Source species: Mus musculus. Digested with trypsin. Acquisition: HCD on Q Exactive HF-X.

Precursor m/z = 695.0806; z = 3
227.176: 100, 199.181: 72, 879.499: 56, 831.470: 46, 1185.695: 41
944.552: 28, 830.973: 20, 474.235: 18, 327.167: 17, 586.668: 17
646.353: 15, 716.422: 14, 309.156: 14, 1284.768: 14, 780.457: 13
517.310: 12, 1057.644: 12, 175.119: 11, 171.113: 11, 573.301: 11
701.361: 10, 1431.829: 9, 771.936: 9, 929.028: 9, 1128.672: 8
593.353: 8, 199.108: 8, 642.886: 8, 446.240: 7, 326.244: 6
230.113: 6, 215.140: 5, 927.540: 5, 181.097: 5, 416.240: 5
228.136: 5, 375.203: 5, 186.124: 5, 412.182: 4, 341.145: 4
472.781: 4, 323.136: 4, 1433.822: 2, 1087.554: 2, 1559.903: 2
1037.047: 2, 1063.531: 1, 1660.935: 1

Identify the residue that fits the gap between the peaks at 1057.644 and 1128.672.
With a residue mass of 71.037, alanine (A) matches the gap of 71.028.

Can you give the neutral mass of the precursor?
Neutral mass = 3 × (m/z − 1.00728) = 2082.220 Da.

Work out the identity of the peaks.
175.119 (y1), 517.310 (y5), 646.353 (y6), 831.470 (y8), 416.240 (y8^2), 944.552 (y9), 472.781 (y9^2), 1057.644 (y10), 1128.672 (y11), 1185.695 (y12), 593.353 (y12^2), 1284.768 (y13), 642.886 (y13^2), 1431.829 (y14), 716.422 (y14^2), 1559.903 (y15), 780.457 (y15^2), 1660.935 (y16), 830.973 (y16^2), 879.499 (y17^2), 586.668 (y17^3), 929.028 (y18^2), 227.176 (b2), 326.244 (b3), 186.124 (y3-H2O^2), 771.936 (y15-NH3^2), 199.181 (a2), 171.113 (internal IG), 181.097 (internal PT-H2O), 199.108 (internal PT), 215.140 (internal TI), 228.136 (internal VGA), 230.113 (internal TQ), 309.156 (internal PTQ-H2O), 327.167 (internal PTQ), 375.203 (internal QFV), 474.235 (internal PTQF), 573.301 (internal PTQFV)

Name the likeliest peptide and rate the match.
LLVPTQFVGAIIGKEGATIR
Confidence: 99%